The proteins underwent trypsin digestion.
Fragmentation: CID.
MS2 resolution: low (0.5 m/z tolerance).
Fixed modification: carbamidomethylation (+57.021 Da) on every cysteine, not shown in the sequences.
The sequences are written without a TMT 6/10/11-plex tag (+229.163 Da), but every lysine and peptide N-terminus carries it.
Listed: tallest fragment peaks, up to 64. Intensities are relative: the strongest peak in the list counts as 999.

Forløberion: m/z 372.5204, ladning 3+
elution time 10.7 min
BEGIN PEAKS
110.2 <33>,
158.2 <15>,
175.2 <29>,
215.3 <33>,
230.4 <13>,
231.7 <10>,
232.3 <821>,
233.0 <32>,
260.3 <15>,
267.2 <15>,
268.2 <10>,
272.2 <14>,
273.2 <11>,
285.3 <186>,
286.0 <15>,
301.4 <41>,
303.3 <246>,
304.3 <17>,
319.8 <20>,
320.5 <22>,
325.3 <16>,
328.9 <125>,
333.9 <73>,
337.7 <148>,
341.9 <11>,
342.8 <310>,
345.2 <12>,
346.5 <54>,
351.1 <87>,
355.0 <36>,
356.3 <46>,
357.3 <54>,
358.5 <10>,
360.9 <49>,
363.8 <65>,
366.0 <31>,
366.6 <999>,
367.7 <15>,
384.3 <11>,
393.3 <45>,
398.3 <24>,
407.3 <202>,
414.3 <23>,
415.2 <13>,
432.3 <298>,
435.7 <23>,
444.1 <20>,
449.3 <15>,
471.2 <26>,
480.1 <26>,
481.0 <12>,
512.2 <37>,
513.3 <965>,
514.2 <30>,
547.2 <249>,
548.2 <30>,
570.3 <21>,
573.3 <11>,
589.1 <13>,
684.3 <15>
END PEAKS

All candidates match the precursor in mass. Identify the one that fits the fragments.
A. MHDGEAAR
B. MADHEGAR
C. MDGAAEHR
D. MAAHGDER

The peptide is MADHEGAR (B).

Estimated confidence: near certain
Ion assignments: {"y1+": 175.2, "y3+": 303.3, "b5++": 407.3, "b6++": 435.7, "b5-H2O++": 398.3, "y5++ or y3-H2O+": 285.3, "y6++ or b4++": 342.8, "y4+ or b2+": 432.3, "precursor-H2O+++": 366.6, "immonium H": 110.2}